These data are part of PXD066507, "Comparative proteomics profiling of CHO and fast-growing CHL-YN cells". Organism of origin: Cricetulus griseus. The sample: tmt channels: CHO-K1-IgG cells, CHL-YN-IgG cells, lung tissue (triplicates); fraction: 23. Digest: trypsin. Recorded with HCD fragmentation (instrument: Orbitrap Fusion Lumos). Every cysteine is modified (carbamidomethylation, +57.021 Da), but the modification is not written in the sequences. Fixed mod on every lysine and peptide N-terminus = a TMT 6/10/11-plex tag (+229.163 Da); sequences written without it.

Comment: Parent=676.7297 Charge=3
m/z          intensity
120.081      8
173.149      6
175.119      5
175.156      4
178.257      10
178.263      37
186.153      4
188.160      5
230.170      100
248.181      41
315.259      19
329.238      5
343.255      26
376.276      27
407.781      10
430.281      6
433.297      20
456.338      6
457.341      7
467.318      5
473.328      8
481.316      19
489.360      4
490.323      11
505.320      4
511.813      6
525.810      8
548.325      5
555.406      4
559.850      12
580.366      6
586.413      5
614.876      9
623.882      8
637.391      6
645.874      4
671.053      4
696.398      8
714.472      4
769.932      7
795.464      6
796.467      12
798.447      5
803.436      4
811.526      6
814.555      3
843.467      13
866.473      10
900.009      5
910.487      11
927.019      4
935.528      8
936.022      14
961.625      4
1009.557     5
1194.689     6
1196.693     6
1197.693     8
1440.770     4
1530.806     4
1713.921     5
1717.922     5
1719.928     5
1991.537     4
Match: IFFTGDVNKDGK
Chance of being right: 99%
PTMs: only the fixed ones; Molecular formula: C85[13C]12H153N18[15N]3O25; Theoretical neutral mass: 2027.1660 Da; Error: +0.6 ppm; Cleavages seen: 10 of 11; Measured neutral mass: 2027.167 Da
Fragment matches: 376.276 = y1, 433.297 = y2, 548.325 = y3, 559.850 = y6^2+, 645.874 = y8^2+, 696.398 = y9^2+, 769.932 = y10^2+, 843.467 = y11^2+, 343.255 = b1, 490.323 = b2, 637.391 = b3, 795.464 = b5, 910.487 = b6, 1009.557 = b7, 798.447 = b10^2+, 315.259 = a1, 671.053 = precursor-17^3+, 120.081 = immonium F, 230.170 = cleaved tag